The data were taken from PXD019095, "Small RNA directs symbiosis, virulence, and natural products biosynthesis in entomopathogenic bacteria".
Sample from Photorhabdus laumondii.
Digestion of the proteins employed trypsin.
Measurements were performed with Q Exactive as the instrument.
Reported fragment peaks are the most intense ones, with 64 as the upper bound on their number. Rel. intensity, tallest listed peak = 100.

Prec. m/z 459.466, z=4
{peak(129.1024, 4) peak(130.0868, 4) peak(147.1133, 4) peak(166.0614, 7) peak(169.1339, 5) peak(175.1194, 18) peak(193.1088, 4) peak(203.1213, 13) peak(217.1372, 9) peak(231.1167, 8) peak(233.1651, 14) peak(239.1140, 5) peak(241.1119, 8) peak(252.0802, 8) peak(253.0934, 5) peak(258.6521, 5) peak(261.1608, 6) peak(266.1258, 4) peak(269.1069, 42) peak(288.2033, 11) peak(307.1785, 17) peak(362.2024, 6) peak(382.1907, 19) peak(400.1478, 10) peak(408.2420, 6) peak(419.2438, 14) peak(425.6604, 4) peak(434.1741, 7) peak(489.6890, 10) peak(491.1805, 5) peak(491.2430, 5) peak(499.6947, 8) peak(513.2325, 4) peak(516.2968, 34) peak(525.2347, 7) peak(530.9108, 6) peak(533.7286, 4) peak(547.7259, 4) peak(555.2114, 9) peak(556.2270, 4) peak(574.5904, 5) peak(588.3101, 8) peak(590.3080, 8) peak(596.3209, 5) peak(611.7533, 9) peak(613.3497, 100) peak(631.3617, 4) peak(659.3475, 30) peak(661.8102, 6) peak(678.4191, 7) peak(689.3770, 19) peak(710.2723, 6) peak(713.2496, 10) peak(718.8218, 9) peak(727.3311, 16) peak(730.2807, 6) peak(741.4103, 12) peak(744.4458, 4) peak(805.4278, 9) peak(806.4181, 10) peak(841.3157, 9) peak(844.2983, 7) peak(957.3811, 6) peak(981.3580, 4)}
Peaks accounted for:
175.12,y(1)
217.14,a(2)
241.11,int. MH-CO
253.09,int. DH
258.65,y(4)²⁺
266.13,int. HQ
269.11,int. MH
288.20,y(2)
307.18,y(5)²⁺
382.19,b(3)
400.15,int. MHM
419.24,y(3)
513.23,b(4)
516.30,y(4)
530.91,y(13)³⁺
547.73,b(9)²⁺
574.59,y(14)³⁺
596.32,y(5)-NH3
611.75,b(10)²⁺
613.35,y(5)
661.81,y(11)²⁺
718.82,y(12)-NH3²⁺
727.33,y(12)²⁺
741.41,y(6)
957.38,b(8)
Putative peptide: IMHMAEEDHQPPMIR
P(correct): 0.99
Not ruled out: none found
Modifications: none; Matched intensity: 56%; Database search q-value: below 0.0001; Organism: Photorhabdus laumondii; Measured neutral mass: 1833.835 Da; Order not shown by the fragments: A5-D8